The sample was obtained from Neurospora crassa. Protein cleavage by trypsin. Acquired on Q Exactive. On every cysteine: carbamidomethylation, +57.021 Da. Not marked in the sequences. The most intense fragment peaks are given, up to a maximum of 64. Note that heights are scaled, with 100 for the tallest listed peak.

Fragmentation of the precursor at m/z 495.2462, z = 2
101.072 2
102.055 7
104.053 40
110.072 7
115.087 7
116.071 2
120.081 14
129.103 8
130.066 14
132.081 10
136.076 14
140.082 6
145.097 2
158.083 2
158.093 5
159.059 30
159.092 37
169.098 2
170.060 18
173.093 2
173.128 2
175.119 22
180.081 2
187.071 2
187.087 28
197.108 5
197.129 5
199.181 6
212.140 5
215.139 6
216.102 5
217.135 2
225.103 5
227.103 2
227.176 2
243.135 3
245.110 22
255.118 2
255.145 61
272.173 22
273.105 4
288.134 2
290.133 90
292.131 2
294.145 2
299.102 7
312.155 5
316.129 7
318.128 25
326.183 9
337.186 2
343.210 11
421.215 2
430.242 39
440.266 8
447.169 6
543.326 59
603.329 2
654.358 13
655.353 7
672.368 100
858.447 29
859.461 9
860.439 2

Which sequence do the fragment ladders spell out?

At charge 2+, a precursor m/z of 495.2462 gives a neutral mass of 988.478 Da.

y series, reading in from the C-terminus, initial value water plus a proton (19.018):
y1 175.119: +156.101 = R
y2 272.173: +97.054 = P
y3 343.210: +71.037 = A
y4 430.242: +87.032 = S
y5 543.326: +113.084 = L/I
y6 672.368: +129.042 = E
y7 858.447: +186.079 = W
From the final y ion to the full peptide (MH+): 131.04 = M

b series (read from the N-terminus; start 1.007, a proton):
b2 318.128: +317.121 = a gap (could be M + W, in either order)
b3 447.169: +129.041 = E

The spectrum is assigned to MWELSAPR, calculated mass 988.480 Da. Note that the steps do not separate L from I.

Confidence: 99%
Fragment assignments: E immonium 102.055 | M immonium 104.053 | y1-NH3 158.093 | W immonium 159.092 | AP internal 169.098 | y1 175.119 | EL-CO internal 215.139 | EL internal 243.135 | y2-NH3 255.145 | y2 272.173 | WE-CO internal 288.134 | a2 290.133 | WE internal 316.129 | b2 318.128 | y3-NH3 326.183 | y3 343.210 | y7-NH3++ 421.215 | y4 430.242 | b3 447.169 | y5 543.326 | y6-H2O 654.358 | y6 672.368 | y7 858.447